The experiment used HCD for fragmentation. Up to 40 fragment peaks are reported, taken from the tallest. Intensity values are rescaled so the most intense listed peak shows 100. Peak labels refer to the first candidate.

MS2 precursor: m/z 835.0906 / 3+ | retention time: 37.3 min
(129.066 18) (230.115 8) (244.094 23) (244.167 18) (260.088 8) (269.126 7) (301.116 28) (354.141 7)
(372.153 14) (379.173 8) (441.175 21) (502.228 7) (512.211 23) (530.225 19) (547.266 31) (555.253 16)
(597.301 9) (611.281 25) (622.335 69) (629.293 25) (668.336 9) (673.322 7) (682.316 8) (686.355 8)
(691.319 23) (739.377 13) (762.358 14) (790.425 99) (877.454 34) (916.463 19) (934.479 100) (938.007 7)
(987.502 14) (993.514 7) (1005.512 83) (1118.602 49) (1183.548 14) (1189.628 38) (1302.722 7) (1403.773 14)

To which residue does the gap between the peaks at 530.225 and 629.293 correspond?
Between the peaks lies a gap of 99.068, matching valine (V), for which the residue mass is 99.068.

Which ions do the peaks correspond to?
244.167 [y2]; 622.335 [y6]; 790.425 [y8]; 877.454 [y9]; 934.479 [y10]; 1005.512 [y11]; 1118.602 [y12]; 1189.628 [y13]; 1302.722 [y14]; 1403.773 [y15]; 129.066 [b2]; 301.116 [b4]; 530.225 [b7]; 629.293 [b8]; 916.463 [y10-H2O]; 987.502 [y11-H2O]; 441.175 [b6-H2O]; 512.211 [b7-H2O]; 611.281 [b8-H2O]; 682.316 [b9-H2O]; 1183.548 [b15-H2O]; 502.228 [a7]; 230.115 [int. QT]; 244.094 [int. AGD]; 260.088 [int. GDS]; 379.173 [int. PSGH]; 547.266 [int. PAPSGH]

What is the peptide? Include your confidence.
GAGDSAAVASGGAQTLALAGSPAPSGHPK
P(correct): 95%

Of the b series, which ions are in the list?
b2, b4, b7 and b8.

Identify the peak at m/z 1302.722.
The peak at m/z 1302.722 is y14: the last 14 residues (LALAGSPAPSGHPK), charge 1+.

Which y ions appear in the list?
y2, y6, y8, y9, y10, y11, y12, y13, y14 and y15.

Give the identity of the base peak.
m/z 934.479 is identified as y10, representing the last 10 residues (GSPAPSGHPK), charge 1+.